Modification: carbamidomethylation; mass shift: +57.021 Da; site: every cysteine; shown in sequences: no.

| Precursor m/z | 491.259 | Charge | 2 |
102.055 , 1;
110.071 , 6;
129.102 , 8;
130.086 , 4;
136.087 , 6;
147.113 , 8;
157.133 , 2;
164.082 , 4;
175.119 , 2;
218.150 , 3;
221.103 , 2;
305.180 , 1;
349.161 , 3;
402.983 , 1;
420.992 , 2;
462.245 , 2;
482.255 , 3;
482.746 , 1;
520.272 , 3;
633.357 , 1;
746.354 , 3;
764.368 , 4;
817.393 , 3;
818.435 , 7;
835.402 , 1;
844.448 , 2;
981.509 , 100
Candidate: (+26.02)-HGQLGTGSAK, probability 85%
Modified residues: an acetaldehyde adduct on the N-terminus | Theoretical neutral mass: 980.5039 Da | Backbone bonds with an ion: 7 of 9 | Residues the ladder does not order: G5-G7
Ions assigned: y1 +K 147.113; y2 +A 218.150; y3 +S 305.180; y6 +GTG 520.272; y7 +L 633.357; y9 +GQ 818.435; b1 +(+26.02)-H 164.082; b2 +G 221.103; b3 +Q 349.161; b4 +L 462.245; b8 764.368; b9 +A 835.402; y1-18 129.102; y1-17 130.086; b8-18 746.354; b9-18 817.393; a1 136.087; prec-18^2+ 482.255; prec-17^2+ 482.746; prec 981.509; Imm-H 110.071

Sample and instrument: This sample is of Nicotiana benthamiana origin. Recorded for this sample: material: leaf nuclear fractions and isolated Cajal bodies; extract: fluorescence-activated sorted nuclei and particles, crosslink reversed; method: label-free, Orbitrap Exploris 480, top20 HCD; pooled peak list. Cleavage enzyme: trypsin. These are deconvoluted peaks, so an ion of higher charge, the precursor included, can appear at its 1+ m/z.